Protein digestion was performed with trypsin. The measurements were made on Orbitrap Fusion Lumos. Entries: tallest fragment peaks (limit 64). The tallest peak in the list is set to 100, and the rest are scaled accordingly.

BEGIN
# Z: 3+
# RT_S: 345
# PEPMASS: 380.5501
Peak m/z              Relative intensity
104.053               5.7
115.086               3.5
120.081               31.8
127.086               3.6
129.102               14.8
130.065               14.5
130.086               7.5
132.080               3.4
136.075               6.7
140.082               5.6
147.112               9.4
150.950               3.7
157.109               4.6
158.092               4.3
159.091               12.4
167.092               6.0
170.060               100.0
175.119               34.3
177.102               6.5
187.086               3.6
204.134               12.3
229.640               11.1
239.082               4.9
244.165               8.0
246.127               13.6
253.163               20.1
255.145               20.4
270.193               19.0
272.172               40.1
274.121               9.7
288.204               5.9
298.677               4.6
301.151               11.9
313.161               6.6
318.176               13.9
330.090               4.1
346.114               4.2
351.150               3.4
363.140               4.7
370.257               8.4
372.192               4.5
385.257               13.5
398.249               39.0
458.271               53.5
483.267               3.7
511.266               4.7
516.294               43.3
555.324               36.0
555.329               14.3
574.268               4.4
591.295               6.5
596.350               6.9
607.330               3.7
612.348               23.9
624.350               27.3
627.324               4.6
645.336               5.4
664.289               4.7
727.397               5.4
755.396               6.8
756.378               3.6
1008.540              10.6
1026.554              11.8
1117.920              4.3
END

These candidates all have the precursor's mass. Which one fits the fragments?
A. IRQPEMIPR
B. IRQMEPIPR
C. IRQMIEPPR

The answer is A. b and y ions matched in the spectrum: 11 for A, 8 for B and 6 for C.

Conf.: very strong, 99%
What each peak is:
mz,ion
516.294,y4
272.172,y2
398.249,b3
175.119,y1
624.350,b5
255.145,y2-NH3
253.163,b2-NH3
270.193,b2
385.257,y3
1026.554,y8
1008.540,y8-H2O
370.257,a3
596.350,a5
755.396,b6
104.053,imm(M)
645.336,y5
727.397,a6
511.266,int RQPE
627.324,y5-H2O
157.109,y1-H2O
158.092,y1-NH3
483.267,b8^2+
607.330,b5-NH3
127.086,b2-NH3^2+